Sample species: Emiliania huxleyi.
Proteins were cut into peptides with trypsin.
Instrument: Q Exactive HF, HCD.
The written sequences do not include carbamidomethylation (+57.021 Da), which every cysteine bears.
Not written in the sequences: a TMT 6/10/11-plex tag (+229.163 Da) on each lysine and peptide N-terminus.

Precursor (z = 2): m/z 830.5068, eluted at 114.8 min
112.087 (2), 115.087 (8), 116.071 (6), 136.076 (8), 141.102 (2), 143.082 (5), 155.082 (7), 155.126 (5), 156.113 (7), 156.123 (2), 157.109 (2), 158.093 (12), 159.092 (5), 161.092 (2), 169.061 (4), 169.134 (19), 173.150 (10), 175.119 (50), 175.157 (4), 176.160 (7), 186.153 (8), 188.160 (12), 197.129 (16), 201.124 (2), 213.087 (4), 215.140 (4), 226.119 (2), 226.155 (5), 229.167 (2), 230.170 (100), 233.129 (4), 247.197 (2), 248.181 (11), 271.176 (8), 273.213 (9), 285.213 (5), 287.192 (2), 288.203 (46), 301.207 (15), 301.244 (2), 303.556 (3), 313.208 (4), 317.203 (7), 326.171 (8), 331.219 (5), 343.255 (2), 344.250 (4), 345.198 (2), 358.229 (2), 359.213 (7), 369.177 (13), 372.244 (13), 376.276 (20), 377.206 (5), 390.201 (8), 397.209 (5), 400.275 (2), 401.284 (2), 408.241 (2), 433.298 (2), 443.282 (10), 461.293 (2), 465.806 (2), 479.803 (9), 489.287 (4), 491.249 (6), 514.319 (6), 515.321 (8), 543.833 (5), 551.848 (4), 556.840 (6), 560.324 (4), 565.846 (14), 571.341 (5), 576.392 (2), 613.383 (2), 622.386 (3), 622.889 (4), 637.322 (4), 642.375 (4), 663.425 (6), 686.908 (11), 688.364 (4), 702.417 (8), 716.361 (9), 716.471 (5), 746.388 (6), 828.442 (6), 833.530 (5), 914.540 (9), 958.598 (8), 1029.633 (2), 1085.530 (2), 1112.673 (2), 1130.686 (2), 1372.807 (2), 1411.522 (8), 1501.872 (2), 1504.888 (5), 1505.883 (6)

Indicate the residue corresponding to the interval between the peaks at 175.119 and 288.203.
The residue mass of leucine or isoleucine (L/I) is 113.084, which matches the gap of 113.084.

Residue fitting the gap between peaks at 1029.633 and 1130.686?
Here the gap is 101.053, a match for threonine (T) with its residue mass of 101.048.

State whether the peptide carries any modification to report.
No, none to report.

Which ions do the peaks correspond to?
y_1 (175.12); y_2 (288.20); y_6 (702.42); b_1 (359.21); b_2 (716.47); b_4 (958.60); b_5 (1029.63); b_5++ (515.32); b_6 (1130.69); b_6++ (565.85); b_7++ (622.39); b_8 (1372.81); b_8++ (686.91); y_1-H2O (157.11); y_1-NH3 (158.09); y_2-NH3 (271.18); b_6-H2O (1112.67); b_6-H2O++ (556.84); b_7-H2O++ (613.38); a_1 (331.22); R-NH3 immonium (112.09); whole tag (230.17); b_7++ iso1 (622.89)

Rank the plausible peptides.
EKIEATIELR
Probability correct: 99%

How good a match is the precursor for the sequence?
The calculated value is m/z 830.5059, and the resulting error is +1.1 ppm.

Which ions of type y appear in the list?
y1, y2 and y6.